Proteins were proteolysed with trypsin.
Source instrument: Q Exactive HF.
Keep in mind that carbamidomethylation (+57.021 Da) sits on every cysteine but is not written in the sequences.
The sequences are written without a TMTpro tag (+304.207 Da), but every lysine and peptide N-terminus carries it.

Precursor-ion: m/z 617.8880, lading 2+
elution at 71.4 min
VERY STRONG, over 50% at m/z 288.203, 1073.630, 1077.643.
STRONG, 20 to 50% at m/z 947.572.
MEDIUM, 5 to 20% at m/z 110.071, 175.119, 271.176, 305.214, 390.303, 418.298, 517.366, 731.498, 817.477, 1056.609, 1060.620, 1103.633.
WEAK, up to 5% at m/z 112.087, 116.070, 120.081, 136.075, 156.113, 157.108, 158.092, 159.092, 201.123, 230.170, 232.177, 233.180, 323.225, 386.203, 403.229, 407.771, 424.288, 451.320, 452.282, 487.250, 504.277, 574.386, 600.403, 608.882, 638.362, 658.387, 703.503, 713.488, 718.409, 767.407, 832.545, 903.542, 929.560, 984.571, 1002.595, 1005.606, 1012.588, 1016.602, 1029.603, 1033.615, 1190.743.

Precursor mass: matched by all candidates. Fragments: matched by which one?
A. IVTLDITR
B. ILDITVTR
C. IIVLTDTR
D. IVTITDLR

Result: D, IVTITDLR.

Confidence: 99%
Peaks accounted for: immonium R-17 112.087, y1-18 157.108, y1-17 158.092, y1 175.119, internal-VT 201.123, y2-17 271.176, y2 288.203, tag ion 305.214, y3-17 386.203, a1 390.303, y3 403.229, b1 418.298, y4-17 487.250, y4 504.277, b2 517.366, b3-18 600.403, prec-18^2 608.882, a4 703.503, b4-18 713.488, y6 718.409, b4 731.498, y7 817.477, b5 832.545, b6-18 929.560, b6 947.572